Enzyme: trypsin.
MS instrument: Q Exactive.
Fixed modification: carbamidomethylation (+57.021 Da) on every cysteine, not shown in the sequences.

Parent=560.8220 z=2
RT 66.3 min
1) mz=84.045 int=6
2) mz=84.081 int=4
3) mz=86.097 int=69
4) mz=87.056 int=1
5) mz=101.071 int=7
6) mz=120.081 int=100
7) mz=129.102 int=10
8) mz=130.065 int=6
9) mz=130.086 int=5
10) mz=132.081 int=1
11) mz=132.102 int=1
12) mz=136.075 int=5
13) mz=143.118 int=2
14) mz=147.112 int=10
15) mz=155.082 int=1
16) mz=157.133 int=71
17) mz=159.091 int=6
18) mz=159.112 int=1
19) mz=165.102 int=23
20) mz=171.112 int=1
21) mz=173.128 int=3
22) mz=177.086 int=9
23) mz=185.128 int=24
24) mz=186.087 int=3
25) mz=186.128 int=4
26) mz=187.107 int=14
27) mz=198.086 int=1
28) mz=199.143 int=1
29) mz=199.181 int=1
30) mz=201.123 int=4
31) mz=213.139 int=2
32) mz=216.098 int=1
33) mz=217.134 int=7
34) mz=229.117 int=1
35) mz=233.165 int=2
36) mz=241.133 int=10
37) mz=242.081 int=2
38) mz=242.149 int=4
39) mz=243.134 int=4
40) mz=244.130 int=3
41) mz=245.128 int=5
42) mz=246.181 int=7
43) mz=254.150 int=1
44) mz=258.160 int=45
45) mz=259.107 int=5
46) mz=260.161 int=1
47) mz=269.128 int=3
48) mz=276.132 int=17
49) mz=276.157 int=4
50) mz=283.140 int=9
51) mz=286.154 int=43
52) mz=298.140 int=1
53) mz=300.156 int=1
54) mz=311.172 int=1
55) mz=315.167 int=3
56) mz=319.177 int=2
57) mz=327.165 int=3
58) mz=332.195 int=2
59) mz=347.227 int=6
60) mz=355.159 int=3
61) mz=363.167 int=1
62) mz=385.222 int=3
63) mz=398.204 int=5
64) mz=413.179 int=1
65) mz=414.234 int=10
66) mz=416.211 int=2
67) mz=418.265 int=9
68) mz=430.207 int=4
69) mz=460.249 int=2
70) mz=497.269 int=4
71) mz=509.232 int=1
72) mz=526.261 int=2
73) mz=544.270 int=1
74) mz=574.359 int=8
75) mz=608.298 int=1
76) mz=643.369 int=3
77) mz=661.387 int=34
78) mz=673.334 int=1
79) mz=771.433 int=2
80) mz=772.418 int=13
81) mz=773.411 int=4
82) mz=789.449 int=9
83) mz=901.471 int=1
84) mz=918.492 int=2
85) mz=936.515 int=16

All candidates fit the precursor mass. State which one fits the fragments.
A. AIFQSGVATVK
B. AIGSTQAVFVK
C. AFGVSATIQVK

A: AIFQSGVATVK.

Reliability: 0.99
Fragment annotation:
ion	m/z
imm(Q-NH3)	84.045
imm(K-NH3)	84.081
imm(L/I)	86.097
imm(Q)	101.071
imm(F)	120.081
y1-H2O	129.102
y1-NH3	130.086
int(VA-CO)	143.118
y1	147.112
a2	157.133
int(VA)	171.112
int(TV-CO)	173.128
b2	185.128
int(QS-H2O)	198.086
int(TV)	201.123
int(QS)	216.098
int(SGV)	244.130
y2	246.181
int(FQ)	276.132
int(SGVA)	315.167
b3	332.195
y3	347.227
int(FQS)	363.167
y4	418.265
b4	460.249
y6	574.359
y7-H2O	643.369
y7	661.387
y8-H2O	771.433
y8-NH3	772.418
y8	789.449
y9-H2O	918.492
y9	936.515